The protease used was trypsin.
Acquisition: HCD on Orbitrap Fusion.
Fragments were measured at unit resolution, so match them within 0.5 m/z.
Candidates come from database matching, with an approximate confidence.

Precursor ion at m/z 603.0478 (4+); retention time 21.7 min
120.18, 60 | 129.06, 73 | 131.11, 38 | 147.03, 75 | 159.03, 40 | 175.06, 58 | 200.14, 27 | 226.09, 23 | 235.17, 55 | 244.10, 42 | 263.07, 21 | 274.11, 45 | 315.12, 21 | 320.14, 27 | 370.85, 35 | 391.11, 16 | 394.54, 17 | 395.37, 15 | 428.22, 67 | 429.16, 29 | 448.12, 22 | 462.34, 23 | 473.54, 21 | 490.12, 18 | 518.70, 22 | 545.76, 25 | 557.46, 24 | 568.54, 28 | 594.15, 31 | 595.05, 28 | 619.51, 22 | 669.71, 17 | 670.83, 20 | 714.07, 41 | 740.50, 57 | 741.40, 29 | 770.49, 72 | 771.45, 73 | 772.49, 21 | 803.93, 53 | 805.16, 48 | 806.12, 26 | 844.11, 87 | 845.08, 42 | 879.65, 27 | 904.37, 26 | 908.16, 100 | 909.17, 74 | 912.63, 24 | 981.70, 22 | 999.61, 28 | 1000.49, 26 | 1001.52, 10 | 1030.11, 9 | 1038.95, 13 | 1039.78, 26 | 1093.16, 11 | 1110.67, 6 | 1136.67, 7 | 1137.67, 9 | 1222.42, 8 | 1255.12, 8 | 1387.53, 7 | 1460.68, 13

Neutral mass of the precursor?
Multiplying (m/z − 1.00728) by 4 gives a neutral mass of 2408.162 Da.

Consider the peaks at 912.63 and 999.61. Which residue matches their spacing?
The observed gap, 86.98, agrees with the residue mass of serine (S), 87.03.

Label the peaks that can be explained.
ion	m/z
y1	147.03
y4	428.22
y7	740.50
y7^2	370.85
y9	912.63
y10	999.61
y11	1136.67
y12^2	619.51
y13^2	669.71
y15^2	770.49
y16^2	844.11
y17^2	879.65
y18^2	908.16
y19^2	981.70
y20^2	1038.95
b2	175.06
b5	448.12
b21^2	1039.78
y1-18	129.06
y20-18^2	1030.11
b4-18	315.12
imm F	120.18
y7+i	741.40

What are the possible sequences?
SSSADFGAFNSTTHSTAPSKPALK
Probability: 99%
Other contenders: none

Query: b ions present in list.
b2, b5 and b21.

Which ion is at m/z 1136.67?
m/z 1136.67 = y11; the last 11 residues (HSTAPSKPALK), charge 1+.

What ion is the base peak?
The signal at m/z 908.16 corresponds to y18^2, namely the last 18 residues (GAFNSTTHSTAPSKPALK), charge 2+.

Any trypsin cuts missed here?
None were missed.